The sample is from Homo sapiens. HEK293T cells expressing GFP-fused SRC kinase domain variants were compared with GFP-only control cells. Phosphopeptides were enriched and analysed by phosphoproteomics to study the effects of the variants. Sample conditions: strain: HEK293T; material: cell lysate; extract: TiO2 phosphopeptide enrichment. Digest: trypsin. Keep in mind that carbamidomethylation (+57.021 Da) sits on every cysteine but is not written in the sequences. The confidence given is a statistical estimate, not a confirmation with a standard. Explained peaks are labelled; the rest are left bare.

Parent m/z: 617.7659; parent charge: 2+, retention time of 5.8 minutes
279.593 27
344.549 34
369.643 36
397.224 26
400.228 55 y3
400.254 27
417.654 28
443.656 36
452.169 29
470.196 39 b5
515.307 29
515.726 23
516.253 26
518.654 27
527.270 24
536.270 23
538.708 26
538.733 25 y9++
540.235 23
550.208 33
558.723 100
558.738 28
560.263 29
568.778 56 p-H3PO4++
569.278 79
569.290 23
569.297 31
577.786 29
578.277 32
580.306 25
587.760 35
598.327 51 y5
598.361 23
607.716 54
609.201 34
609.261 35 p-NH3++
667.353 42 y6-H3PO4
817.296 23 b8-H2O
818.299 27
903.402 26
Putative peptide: SASSHS[Phospho]PTPQR (60%) or none of these (40%)
Observed mass: 1233.517 Da